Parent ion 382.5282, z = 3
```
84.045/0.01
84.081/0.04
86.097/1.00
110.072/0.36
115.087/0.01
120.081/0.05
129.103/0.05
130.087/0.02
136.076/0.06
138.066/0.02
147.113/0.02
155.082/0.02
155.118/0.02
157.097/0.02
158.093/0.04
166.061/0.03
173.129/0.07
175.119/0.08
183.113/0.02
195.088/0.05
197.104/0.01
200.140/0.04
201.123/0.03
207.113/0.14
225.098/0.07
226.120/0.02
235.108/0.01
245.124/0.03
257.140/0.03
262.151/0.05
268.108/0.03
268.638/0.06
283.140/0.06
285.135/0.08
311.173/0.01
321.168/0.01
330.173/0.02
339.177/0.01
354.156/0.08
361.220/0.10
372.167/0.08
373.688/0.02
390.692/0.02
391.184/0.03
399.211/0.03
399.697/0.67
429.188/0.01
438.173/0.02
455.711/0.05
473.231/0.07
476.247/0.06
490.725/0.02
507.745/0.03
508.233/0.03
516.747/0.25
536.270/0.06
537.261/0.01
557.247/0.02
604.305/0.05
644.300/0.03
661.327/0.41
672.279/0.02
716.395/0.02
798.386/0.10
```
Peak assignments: y1 +R (175.119), y2 +S (262.151), y3 +V (361.220), y4 +D (476.247), y5 +Q (604.305), y6 +G (661.327), y7 +H (798.386), y7 2+ (399.697), y8 2+ +F (473.231), y9 2+ +S (516.747), b2 +LS (201.123), y1-NH3 (158.093), y2-NH3 (245.124), y6-NH3 (644.300), y7-H2O 2+ (390.692), y7-NH3 2+ (391.184), y9-H2O 2+ (507.745), y9-NH3 2+ (508.233), b2-H2O (183.113), a2 (173.129), internal-HG (195.088), internal-SF-CO (207.113), internal-SF (235.108), internal-FH-CO (257.140), internal-FH (285.135), internal-SFH-H2O (354.156), internal-SFH (372.167), internal-SFHG (429.188), internal-HGQD (438.173), imm(Q-NH3) (84.045), imm(L/I) (86.097), imm(H) (110.072), imm(F) (120.081)
Proposed peptide: LSFHGQDVSR
Confidence in the match: 99%
PTMs: none
Formula: C49H76N16O16
Monoisotopic mass: 1144.5625 Da
Mass error: +0.2 ppm
Intensity explained: 82%
Cleavages seen: 9 of 9
Taxon: Photorhabdus laumondii
Measured neutral mass: 1144.563 Da

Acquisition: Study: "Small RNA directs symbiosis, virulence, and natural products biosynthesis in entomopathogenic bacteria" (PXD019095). Origin (species): Photorhabdus laumondii. Digest: trypsin. Run on Q Exactive.